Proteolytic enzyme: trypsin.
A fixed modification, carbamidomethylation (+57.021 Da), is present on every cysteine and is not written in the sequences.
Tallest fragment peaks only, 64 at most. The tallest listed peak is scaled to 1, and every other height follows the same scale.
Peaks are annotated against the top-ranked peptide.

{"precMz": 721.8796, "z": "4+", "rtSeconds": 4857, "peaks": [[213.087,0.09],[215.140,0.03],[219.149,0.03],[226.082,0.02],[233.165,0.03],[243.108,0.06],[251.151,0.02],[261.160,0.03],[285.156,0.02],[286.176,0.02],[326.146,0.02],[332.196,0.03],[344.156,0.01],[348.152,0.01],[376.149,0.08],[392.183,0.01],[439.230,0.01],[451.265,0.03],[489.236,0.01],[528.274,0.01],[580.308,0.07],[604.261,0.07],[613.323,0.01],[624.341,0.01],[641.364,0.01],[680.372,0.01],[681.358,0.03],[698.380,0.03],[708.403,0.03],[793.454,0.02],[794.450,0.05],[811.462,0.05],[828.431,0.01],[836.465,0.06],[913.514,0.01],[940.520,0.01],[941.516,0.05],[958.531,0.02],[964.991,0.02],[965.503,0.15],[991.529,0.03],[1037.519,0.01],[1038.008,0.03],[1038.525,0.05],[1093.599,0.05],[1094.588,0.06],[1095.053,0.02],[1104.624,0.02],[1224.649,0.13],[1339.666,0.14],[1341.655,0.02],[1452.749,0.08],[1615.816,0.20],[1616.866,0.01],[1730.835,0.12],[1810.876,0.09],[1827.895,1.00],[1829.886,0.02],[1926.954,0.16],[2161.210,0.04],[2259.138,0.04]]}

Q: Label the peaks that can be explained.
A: y14 at 1827.895; y12 at 1615.816; y15 at 1926.954; y7 at 965.503; y10 at 1339.666; y9 at 1224.649; y13 at 1730.835; internal PD at 213.087; y14-17 at 1810.876; internal PDY at 376.149; y11 at 1452.749; internal PDYLD at 604.261; y4 at 580.308; internal NQ at 243.108; y6 at 836.465; y8 at 1093.599; b8 at 811.462; b9-17 at 941.516; y3 at 451.265; y5 at 708.403; b7-17 at 681.358; internal ALF at 332.196; internal LF at 261.160; b7 at 698.380; internal TL at 215.140; internal LF-28 at 233.165; b8-18 at 793.454; b3 at 285.156; internal TLA at 286.176; b9 at 958.531; internal NQT-18 at 326.146; internal PDYL at 489.236; b9-18 at 940.520; b7-18 at 680.372; internal DYL at 392.183; internal NQT at 344.156; y16^2+ at 1037.519

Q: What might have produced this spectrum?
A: GINQTLALFVPDYLDMKEQKEYLR
Reliability: 0.99
Alternatives: nothing close

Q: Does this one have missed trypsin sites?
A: The peptide has 2, after K17 and K20.

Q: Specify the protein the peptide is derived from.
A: Mitochondrial acidic protein MAM33 (SMACR_06428, A0A8S8ZDT6), residues 239 to 262.

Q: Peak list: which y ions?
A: y3, y4, y5, y6, y7, y8, y9, y10, y11, y12, y13, y14, y15 and y16.

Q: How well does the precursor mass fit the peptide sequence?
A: The calculated m/z is 721.8783, so the error is +1.8 ppm.